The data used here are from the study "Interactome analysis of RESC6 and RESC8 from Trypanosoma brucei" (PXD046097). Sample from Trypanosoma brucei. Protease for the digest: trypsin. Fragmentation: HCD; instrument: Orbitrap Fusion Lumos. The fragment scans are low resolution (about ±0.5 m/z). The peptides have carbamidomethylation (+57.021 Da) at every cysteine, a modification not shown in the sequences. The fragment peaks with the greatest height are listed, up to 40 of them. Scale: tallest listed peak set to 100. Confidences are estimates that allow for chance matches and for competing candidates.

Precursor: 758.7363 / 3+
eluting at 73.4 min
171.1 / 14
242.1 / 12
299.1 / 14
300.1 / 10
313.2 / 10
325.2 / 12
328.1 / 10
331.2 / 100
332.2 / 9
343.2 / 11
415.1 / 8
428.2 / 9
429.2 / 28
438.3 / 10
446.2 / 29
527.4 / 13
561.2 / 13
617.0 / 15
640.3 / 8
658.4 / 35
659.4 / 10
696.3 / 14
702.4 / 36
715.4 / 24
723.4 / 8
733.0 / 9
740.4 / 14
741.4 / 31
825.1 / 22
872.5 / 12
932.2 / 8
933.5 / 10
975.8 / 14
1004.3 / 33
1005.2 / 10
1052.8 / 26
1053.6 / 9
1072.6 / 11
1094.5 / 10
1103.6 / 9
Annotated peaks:
331.2 → y3
446.2 → y4
561.2 → y5
658.4 → y6
872.5 → y8
1094.5 → y10
733.0 → y14++
825.1 → y16++
932.2 → y18++
975.8 → y19++
1004.3 → y20++
1052.8 → y21++
171.1 → b2
325.2 → b4
702.4 → b15++
313.2 → y3-H2O
428.2 → y4-H2O
429.2 → y4-NH3
640.3 → y6-H2O
741.4 → y7-H2O
659.4 → y6 13C
Suggested sequence: VAPGSTIALGTLVAEITPDDPSK and a sodium ion in place of a proton (+21.982 Da), position not fixed by the fragments
Conf.: very likely, 90%
Precursor neutral mass: 2273.187 Da